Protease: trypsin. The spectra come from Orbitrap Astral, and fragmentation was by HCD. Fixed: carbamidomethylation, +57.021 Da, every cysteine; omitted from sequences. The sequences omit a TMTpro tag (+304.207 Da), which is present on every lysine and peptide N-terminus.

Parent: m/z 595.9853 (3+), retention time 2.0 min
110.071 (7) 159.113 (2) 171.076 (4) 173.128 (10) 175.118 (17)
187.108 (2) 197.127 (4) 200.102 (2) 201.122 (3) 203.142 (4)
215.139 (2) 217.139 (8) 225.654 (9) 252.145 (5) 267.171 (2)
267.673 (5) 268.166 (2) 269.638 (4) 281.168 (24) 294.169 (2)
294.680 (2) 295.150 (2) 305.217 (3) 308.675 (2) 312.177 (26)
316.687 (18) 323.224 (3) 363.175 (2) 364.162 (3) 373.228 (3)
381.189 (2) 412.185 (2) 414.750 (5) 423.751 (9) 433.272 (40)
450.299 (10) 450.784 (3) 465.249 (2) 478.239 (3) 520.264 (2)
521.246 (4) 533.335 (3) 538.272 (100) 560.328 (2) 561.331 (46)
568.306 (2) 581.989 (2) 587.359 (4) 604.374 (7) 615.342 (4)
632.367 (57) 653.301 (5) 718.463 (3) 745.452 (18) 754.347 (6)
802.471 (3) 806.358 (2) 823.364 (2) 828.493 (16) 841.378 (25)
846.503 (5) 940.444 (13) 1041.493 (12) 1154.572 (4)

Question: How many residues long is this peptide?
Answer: A total of 13 residues.

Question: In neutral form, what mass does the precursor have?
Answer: 1784.934 Da, obtained as 3 × (m/z − 1.00728).

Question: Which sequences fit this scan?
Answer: QQALTVSTDPEHR
Confidence: very strong

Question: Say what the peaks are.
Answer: 110.07 (H immonium); 159.11 (internal VS-CO); 173.13 (internal TV-CO); 175.12 (y1); 187.11 (internal VS); 197.13 (internal LT-H2O); 200.10 (internal QA); 201.12 (internal TV); 215.14 (internal LT); 269.64 (y4(2+)); 294.17 (y2-H2O); 295.15 (y2-NH3); 312.18 (y2); 364.16 (internal PEH); 412.19 (y7-H2O(2+)); 433.27 (b1); 520.26 (y4-H2O); 521.25 (y9(2+)); 533.34 (a2); 538.27 (y4); 561.33 (b2); 604.37 (a3); 615.34 (b3-NH3); 632.37 (b3); 653.30 (y5); 745.45 (b4); 754.35 (y6); 823.36 (y7-H2O); 828.49 (b5-H2O); 841.38 (y7); 846.50 (b5); 940.44 (y8); 1041.49 (y9); 1154.57 (y10)

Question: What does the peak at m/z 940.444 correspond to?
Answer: That's y8 at m/z 940.444, in other words the last 8 residues (VSTDPEHR), charge 1+.